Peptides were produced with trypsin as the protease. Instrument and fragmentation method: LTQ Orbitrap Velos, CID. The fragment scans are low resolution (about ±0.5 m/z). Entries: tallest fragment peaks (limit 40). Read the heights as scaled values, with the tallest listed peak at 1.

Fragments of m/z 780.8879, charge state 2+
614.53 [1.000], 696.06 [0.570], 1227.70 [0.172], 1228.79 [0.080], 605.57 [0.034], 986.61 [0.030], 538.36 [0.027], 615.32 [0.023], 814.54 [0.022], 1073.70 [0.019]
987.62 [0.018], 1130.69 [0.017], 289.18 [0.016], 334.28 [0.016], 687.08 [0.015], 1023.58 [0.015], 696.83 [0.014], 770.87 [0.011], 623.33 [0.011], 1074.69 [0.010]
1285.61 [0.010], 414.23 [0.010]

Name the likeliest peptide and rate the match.
* AVYPGSGDYIYVTR [high, 99%]

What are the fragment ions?
mz,ion
538.36,y4
814.54,y6
986.61,y8
1227.70,y11
614.53,y11^2+
696.06,y12^2+
334.28,b3
1023.58,b10
605.57,y11-H2O^2+
987.62,y8 M+1
1228.79,y11 M+1

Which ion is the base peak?
m/z 614.53 = y11^2+; the last 11 residues (PGSGDYIYVTR), charge 2+.

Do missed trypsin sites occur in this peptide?
No missed cleavages.

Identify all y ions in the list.
y4, y6, y8, y11 and y12.

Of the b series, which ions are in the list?
b3 and b10.